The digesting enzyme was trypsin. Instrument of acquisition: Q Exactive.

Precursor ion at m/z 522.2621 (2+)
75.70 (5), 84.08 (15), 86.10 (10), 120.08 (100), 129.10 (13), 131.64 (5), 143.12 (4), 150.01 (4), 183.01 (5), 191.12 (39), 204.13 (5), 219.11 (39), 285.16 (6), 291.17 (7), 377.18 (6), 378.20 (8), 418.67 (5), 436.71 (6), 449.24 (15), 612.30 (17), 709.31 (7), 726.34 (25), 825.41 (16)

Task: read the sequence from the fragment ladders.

Precursor m/z 522.2621 at 2+ works out to 1042.510 Da neutral mass.

Starting from water plus a proton (19.018), the y series reads from the C-terminus:
y2 204.13: +185.11 = a gap that may be G + K (this step gives no order)
y3 291.17: +87.04 = S
y4 378.20: +87.03 = S
y5 449.24: +71.04 = A
y6 612.30: +163.06 = Y
y7 726.34: +114.04 = N
y8 825.41: +99.07 = V
From the end of the y ladder to the whole peptide (MH+): 218.11 = a gap that may be A + F (this step gives no order)

That gives <gap 218.11>VNYASS<gap 185.11>; these steps do not settle the rest.

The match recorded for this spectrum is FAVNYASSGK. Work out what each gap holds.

218.11: FA, 218.106 by calculation
185.11: GK, 185.116 by calculation
Peptide mass: 1042.508 Da (calculated).

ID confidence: 99%
Fragment matches: 84.08 = immonium K-NH3, 120.08 = immonium F, 129.10 = y1-H2O, 191.12 = a2, 204.13 = y2, 219.11 = b2, 285.16 = int. AVN, 291.17 = y3, 377.18 = int. VNY, 378.20 = y4, 449.24 = y5, 612.30 = y6, 709.31 = y7-NH3, 726.34 = y7, 825.41 = y8